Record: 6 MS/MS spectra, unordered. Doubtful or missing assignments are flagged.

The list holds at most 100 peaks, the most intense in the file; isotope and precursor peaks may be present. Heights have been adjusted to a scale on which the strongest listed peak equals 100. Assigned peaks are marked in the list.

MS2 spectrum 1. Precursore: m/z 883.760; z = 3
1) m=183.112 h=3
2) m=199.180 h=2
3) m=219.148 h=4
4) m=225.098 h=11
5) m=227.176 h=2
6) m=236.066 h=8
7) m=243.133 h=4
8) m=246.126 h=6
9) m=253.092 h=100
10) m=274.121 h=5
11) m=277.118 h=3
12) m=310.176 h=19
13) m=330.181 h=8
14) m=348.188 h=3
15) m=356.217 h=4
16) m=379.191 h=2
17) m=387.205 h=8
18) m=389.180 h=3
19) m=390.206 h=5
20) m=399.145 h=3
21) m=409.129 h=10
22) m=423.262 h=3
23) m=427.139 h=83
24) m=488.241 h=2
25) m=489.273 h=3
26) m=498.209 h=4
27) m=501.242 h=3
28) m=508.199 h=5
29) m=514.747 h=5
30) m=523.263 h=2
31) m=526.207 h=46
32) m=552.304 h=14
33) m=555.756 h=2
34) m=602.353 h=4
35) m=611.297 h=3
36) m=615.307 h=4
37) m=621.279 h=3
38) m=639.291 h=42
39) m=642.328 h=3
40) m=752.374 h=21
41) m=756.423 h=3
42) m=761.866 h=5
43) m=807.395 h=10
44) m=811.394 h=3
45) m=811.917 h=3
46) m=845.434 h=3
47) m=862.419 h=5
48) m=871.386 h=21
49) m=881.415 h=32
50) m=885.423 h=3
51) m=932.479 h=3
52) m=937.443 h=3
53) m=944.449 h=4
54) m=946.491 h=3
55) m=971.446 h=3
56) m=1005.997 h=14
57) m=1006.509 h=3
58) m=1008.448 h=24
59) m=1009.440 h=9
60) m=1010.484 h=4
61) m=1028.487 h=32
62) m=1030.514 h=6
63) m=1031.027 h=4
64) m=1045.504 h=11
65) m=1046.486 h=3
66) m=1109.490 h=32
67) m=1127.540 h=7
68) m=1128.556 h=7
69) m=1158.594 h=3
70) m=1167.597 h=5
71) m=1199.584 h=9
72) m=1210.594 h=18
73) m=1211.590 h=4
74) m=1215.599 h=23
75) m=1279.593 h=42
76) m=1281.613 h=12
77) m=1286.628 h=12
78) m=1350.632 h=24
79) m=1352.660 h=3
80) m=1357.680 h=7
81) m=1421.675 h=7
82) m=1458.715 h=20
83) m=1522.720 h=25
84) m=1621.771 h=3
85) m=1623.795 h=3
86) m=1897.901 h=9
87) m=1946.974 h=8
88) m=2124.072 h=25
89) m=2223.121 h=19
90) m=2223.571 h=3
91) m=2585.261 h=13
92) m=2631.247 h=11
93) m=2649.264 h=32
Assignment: no peptide assigned
Observed mass: 2648.258 Da

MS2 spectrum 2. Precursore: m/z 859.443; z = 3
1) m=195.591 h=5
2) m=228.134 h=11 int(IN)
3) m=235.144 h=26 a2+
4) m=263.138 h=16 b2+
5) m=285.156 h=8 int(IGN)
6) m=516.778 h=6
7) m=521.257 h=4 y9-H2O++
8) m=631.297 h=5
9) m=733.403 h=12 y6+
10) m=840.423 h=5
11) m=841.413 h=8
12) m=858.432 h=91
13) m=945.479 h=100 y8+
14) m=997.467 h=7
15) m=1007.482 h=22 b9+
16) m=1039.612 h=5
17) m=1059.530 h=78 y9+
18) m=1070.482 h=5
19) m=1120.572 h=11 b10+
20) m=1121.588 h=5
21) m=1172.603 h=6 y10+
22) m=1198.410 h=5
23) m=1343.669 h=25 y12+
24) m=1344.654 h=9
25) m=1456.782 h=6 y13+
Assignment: YVINTSTNNIIGNINPDW[Dioxidation]IGGIR
Est. probability: 0.35
Observed mass: 2575.307 Da

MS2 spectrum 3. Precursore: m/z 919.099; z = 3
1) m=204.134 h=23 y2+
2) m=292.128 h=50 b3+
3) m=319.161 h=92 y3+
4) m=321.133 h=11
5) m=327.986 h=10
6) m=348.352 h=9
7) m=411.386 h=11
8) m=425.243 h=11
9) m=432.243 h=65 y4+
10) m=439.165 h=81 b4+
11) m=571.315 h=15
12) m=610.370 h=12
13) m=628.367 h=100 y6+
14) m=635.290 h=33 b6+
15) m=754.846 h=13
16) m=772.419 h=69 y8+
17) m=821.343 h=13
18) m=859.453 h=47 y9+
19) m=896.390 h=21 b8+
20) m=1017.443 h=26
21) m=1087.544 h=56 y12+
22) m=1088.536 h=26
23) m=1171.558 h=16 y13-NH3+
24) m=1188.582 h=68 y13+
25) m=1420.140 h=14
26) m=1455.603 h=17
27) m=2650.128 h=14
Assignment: AGYM[Oxidation]PVNFLTDNDITGGNSGSPVLN[Deamidated]GK
Est. probability: 0.90
Molecular formula: C118H183N31O43S
Observed mass: 2754.275 Da
Order taken from the database: A1-Y3, P5-V6, N7-F8, L9-I14, G16-N18, G20-S21, P22-V23, G26-K27

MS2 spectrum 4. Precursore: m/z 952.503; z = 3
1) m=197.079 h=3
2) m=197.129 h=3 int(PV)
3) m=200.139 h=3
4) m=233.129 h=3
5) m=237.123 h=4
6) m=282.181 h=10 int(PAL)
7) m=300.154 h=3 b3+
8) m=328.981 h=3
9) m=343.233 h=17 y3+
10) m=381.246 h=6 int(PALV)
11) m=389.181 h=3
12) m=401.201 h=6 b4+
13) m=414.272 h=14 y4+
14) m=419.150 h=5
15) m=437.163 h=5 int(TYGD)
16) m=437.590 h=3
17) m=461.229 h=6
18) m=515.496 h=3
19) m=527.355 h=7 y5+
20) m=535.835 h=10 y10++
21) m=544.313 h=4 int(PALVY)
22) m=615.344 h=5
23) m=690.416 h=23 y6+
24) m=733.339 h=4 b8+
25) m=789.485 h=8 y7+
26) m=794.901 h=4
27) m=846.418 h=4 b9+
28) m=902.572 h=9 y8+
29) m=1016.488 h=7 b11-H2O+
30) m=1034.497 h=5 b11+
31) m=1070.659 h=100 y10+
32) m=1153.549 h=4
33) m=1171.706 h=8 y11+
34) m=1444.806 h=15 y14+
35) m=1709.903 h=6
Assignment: LAN[Deamidated]TTSSGISTITYGDTTPALVYIAPVK
Est. probability: 0.95
Molecular formula: C128H207N29O44
Species: Flavobacterium johnsoniae
Observed mass: 2854.487 Da
Order taken from the database: L1-N3, T5-G8, S10-T11, I12-Y14, G15-T17, P19-A20, P26-K28

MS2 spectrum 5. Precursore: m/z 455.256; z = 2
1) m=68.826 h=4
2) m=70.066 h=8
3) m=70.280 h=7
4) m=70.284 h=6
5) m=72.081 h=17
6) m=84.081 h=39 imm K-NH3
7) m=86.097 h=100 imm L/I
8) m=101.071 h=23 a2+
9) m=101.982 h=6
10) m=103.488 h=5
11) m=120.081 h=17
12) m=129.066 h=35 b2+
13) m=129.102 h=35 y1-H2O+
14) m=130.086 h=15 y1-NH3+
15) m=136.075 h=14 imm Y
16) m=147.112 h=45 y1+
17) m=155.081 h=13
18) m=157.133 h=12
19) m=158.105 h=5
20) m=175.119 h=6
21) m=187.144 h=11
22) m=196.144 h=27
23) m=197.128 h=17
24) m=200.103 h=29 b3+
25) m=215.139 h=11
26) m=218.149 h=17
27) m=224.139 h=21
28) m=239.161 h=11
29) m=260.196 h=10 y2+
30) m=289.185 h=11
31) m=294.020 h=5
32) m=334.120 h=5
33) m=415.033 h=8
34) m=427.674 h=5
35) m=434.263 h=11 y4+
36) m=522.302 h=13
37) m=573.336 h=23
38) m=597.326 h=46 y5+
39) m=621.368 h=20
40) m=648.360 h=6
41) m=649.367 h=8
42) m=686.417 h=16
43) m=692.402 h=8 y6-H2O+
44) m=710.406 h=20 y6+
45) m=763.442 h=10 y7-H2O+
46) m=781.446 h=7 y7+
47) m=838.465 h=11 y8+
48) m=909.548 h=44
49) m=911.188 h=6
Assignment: AGALYSSIK
Est. probability: 0.99
Molecular formula: C41H68N10O13
Observed mass: 908.497 Da
Order taken from the database: none

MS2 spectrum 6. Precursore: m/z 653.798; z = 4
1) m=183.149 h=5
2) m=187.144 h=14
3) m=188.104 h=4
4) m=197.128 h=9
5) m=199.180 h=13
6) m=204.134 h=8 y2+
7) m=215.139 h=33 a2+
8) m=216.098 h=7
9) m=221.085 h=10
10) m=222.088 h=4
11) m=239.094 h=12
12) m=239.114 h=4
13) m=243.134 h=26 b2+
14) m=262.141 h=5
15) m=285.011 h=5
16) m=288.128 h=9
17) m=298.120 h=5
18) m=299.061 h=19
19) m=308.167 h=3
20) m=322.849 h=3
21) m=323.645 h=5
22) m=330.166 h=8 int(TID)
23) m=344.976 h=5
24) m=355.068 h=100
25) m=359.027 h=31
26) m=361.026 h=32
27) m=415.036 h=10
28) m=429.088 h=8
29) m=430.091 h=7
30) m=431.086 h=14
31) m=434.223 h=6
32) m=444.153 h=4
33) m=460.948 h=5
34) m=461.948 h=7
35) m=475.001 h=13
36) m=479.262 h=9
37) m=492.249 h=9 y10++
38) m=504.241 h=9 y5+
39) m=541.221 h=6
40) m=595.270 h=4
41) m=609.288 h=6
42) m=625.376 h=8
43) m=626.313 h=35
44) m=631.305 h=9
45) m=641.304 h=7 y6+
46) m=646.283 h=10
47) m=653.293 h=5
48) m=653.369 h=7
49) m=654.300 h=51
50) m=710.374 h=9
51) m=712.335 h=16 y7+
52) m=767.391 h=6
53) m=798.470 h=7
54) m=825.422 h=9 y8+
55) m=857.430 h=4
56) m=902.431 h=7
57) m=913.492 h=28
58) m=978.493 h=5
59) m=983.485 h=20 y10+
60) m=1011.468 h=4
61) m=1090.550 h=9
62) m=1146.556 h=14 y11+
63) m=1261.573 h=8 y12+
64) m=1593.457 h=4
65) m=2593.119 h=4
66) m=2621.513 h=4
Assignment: IEGAGMAFETETIDYGTIAHNADGK selected as M+1
Est. probability: 0.90
Molecular formula: C112H171N29O41S
Species: Flavobacterium johnsoniae
Observed mass: 2611.163 Da (M+1 peak)
Order taken from the database: I1-E2, G3-I13, G16-T17, N21-D23, G24-K25

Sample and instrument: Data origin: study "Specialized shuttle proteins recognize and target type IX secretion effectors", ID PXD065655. The sample analysed here came from Flavobacterium johnsoniae. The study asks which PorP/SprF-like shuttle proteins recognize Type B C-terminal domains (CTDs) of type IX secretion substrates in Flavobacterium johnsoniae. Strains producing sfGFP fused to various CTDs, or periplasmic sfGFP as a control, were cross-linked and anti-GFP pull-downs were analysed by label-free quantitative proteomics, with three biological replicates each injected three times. Proteolysis: trypsin. Instrument: Q Exactive Plus. Fragment peaks have been charge-reduced to 1+ wherever their charge could be determined.